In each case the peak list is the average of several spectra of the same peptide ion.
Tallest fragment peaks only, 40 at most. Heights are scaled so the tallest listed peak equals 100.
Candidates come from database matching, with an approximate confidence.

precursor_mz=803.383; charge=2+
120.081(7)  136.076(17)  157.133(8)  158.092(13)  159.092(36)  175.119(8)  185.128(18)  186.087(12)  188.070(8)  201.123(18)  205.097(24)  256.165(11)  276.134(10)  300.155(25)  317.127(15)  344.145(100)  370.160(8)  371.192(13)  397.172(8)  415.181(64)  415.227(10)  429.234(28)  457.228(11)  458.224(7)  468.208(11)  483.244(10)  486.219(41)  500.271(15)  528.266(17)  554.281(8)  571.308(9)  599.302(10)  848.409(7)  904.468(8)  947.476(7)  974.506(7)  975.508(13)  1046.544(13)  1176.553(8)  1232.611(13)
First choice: NAMIDFVDGEVGPNK
Certainty: probable
Mods: none
Elemental formula: C69H108N18O24S
Theoretical neutral mass: 1604.7505 Da
Explained intensity: 10%
Cleavages seen: 4 of 14
Assignments:
immonium F	120.081
a2	158.092
b2	186.087
b3	317.127
y4	415.227
y11	1176.553

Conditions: The sample material stems from Escherichia coli. MS2 fragmentation method: HCD.